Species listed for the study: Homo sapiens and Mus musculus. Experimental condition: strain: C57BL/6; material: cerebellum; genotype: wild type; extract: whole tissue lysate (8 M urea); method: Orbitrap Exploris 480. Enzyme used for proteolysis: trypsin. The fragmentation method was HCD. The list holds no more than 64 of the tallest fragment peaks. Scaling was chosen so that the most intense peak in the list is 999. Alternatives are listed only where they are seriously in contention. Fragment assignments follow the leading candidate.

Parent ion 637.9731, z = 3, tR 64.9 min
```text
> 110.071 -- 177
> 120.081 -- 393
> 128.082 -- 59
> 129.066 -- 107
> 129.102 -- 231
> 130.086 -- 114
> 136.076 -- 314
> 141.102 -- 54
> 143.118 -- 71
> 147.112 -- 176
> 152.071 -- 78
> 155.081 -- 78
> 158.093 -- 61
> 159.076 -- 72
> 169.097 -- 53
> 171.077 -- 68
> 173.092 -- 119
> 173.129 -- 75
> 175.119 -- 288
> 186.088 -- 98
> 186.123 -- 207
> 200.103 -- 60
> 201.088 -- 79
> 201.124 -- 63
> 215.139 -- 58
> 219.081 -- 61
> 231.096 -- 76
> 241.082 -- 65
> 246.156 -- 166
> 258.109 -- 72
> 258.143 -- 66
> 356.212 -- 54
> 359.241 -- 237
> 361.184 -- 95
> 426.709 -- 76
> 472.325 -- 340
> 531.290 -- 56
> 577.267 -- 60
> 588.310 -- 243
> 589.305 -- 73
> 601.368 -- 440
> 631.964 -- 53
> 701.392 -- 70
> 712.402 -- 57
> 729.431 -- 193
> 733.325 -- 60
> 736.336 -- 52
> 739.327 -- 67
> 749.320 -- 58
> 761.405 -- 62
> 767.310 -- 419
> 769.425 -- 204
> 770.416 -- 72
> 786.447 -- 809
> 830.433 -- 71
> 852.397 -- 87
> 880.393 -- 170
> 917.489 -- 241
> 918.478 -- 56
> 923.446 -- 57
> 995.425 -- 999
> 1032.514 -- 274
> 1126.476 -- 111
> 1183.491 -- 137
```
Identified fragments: 175.119 -> y1; 246.156 -> y2; 359.241 -> y3; 472.325 -> y4; 601.368 -> y5; 729.431 -> y6; 786.447 -> y7; 917.489 -> y8; 1032.514 -> y9; 577.267 -> b5; 767.310 -> b7; 880.393 -> b8; 995.425 -> b9; 1126.476 -> b10; 1183.491 -> b11; 158.093 -> y1-17; 712.402 -> y6-17; 356.212 -> y6-18^2; 769.425 -> y7-17; 159.076 -> a2; 631.964 -> prec-18^3; 186.088 -> int(GQ); 258.109 -> int(QE); 120.081 -> imm(F)
Putative peptide: ADRFSSCIDMGQELLAR
Probability: 0.99
PTMs: none; Share of listed intensity explained: 61%; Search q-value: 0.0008; Protein match: Spectrin beta chain (Sptbn2, Q68FG2); Taxon: Mus musculus; Order not fixed by the main ion series: A1-S5, S6-C7